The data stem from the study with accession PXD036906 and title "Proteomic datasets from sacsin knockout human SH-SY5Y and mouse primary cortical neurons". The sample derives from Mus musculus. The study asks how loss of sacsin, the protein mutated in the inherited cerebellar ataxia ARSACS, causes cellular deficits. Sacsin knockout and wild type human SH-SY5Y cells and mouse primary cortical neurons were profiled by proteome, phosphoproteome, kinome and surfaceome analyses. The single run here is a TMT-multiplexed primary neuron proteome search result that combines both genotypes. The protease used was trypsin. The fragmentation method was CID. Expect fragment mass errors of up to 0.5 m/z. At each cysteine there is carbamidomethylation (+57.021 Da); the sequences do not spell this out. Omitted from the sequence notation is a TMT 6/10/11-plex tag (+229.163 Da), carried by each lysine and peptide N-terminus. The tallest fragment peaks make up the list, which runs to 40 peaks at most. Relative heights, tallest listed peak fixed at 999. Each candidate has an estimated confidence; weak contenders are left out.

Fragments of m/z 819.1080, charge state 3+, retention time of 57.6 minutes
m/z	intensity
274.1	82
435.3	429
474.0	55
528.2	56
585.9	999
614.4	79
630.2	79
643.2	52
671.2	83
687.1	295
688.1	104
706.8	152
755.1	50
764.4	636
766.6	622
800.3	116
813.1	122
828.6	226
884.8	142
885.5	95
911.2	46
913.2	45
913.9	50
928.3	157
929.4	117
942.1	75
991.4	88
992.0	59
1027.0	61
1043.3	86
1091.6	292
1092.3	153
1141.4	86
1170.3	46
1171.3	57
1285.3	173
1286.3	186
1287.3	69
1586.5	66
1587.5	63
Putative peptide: RVVLGDSVDGGGADQLGGVAEVR - secure, 99%
Modified residues: only the fixed ones
Molecular formula: C100[13C]4H176N31[15N]O36
Explained intensity: 76%
Bonds covered: 13 of 22
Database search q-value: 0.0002
From protein: Guided entry of tail-anchored proteins factor CAMLG (Camlg, P49070)
Precursor neutral mass: 2454.302 Da
Annotated peaks:
m/z 585.9: b9++ or y12++
m/z 764.4: b14++
m/z 435.3: b6++
m/z 687.1: y7
m/z 1091.6: b21++
m/z 828.6: b15++
m/z 1285.3: y14
m/z 928.3: y9
m/z 706.8: b13++
m/z 884.8: b16++
m/z 813.1: precursor-H2O+++
m/z 929.4: y9 isotope
m/z 800.3: y8
m/z 688.1: y7 isotope
m/z 991.4: b19++
m/z 1141.4: b22++
m/z 1043.3: y10
m/z 671.2: b12++
m/z 274.1: y2
m/z 630.2: y6
m/z 1586.5: y17
m/z 1587.5: y17 isotope
m/z 1171.3: y12
m/z 528.2: b8++
m/z 474.0: y4
m/z 755.1: b14-H2O++
m/z 911.2: y9-NH3
m/z 913.2: b17++